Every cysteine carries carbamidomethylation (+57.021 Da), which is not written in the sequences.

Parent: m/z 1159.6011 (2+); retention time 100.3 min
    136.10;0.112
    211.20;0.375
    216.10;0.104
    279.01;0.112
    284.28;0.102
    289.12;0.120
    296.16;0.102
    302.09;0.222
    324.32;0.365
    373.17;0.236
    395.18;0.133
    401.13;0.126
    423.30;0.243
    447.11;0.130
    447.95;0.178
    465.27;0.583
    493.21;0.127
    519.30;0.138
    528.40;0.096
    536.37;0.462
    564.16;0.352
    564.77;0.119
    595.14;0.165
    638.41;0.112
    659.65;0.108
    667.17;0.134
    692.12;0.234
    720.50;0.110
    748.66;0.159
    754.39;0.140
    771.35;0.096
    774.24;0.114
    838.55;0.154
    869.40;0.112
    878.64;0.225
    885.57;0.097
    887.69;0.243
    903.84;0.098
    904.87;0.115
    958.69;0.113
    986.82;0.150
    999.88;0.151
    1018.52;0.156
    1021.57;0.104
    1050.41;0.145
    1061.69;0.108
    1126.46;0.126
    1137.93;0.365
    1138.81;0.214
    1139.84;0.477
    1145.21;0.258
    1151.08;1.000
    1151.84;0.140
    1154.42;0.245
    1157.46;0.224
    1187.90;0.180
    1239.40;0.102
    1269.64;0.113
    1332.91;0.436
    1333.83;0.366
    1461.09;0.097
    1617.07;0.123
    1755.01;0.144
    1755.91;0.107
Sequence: YDADVPLIVPEVNADAVVGFSK
Estimated confidence: 90%
Competing matches: none found
Formula: C106H164N24O34
Theoretical neutral mass: 2317.1842 Da
Intensity explained: 35%
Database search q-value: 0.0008
Explained peaks:
279.01,b2
447.11,b4-H2O
465.27,b4
536.37,a5
564.16,b5
667.17,y13++
869.40,b8-H2O or y17-H2O++
887.69,b8
958.69,a9
986.82,b9
1151.08,precursor-H2O++
1332.91,y13
1333.83,y13 M+1
1755.01,y17
1755.91,y17 M+1

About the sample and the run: Organism: Methylorubrum extorquens PA1. Sample details: strain: PA1; material: bacterial cells. The digesting enzyme was trypsin. Run on Orbitrap Fusion, fragmented with HCD. Low-resolution MS/MS; allow 0.5 m/z on fragment masses.